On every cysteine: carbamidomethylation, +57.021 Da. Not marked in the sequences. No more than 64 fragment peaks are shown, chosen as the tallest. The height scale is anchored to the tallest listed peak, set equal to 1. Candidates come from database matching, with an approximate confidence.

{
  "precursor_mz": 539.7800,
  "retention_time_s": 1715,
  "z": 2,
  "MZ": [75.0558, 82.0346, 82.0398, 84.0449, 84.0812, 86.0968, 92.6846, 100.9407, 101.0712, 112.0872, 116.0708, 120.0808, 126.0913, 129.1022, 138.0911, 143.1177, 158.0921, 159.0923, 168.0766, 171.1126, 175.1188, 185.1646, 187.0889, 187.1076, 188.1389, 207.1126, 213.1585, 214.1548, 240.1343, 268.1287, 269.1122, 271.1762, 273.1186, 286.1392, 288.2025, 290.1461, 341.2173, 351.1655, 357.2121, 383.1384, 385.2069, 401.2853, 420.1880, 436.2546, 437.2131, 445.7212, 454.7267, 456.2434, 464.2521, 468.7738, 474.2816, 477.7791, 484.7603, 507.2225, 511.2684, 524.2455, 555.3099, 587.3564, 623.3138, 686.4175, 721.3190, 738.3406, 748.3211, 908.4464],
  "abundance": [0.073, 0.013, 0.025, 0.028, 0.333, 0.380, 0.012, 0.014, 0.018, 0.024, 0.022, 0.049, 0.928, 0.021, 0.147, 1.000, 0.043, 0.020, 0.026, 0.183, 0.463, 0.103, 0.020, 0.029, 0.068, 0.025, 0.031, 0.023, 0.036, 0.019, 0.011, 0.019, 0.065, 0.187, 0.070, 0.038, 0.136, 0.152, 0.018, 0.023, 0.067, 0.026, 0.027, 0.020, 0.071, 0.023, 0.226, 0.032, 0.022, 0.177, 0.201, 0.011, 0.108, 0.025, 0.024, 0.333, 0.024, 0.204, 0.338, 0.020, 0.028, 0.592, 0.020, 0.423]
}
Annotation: y_1 +R = 175.1188, y_2 +D = 290.1461, y_3 +F = 437.2131, y_4 +S = 524.2455, y_5 +V = 623.3138, y_6 +D = 738.3406, y_7 +K(+42.01) = 908.4464, y_7^2+ = 454.7267, y_8^2+ +I = 511.2684, b_2 +GI = 171.1126, b_3 +K(+42.01) = 341.2173, b_4 +D = 456.2434, b_5 +V = 555.3099, y_1-NH3 = 158.0921, y_2-NH3 = 273.1186, y_3-NH3 = 420.1880, y_4-NH3 = 507.2225, y_6-NH3 = 721.3190, y_7-H2O^2+ = 445.7212, a_2 = 143.1177, int. VS = 187.1076, int. K(+42.01)D = 286.1392, int. K(+42.01)DV = 385.2069, imm(L/I) = 86.0968, imm(R-NH3) = 112.0872, imm(F) = 120.0808, imm(K(ac)-NH3) = 126.0913
Putative peptide: GIK(+42.01)DVSFDR
Confidence: 90%
Runners-up: none close
Modifications: acetylation on K3 | Elemental formula: C47H75N13O16 | Calculated monoisotopic mass: 1077.5455 Da | Matched intensity: 73% | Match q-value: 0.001 | Residues whose order the peaks leave open: none

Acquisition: Experimental condition: method: data-dependent acquisition. Cleavage enzyme: trypsin. Frag. method: HCD.